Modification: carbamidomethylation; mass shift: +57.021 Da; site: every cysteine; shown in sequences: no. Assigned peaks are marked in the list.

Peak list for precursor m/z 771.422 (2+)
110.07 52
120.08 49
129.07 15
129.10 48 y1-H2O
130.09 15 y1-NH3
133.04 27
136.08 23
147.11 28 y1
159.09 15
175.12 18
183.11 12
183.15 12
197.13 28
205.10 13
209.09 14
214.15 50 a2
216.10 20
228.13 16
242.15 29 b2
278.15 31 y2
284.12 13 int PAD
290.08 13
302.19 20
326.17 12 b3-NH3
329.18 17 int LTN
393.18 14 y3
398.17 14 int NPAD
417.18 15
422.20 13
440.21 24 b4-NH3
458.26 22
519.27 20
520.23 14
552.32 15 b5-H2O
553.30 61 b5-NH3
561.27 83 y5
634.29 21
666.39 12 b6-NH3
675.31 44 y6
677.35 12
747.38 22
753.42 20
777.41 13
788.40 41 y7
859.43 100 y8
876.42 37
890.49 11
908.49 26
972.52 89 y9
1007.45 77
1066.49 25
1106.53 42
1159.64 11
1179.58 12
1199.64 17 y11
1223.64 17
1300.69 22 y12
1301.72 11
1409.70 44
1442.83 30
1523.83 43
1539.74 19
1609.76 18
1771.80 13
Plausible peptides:
#1 QLTNLLALNPADMK, very strong, 99%
PTMs: none
Chemical formula: C67H116N18O21S
Intensity explained: 45%
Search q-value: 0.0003
Residues whose order the peaks leave open: Q1-L2, N4-L5, P10-A11

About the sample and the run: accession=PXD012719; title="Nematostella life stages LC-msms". The biological source of the sample is Nematostella vectensis. Protease for the digest: trypsin. The instrument was Q Exactive. Fragment m/z values are singly charged equivalents where a charge could be assigned, and as recorded otherwise.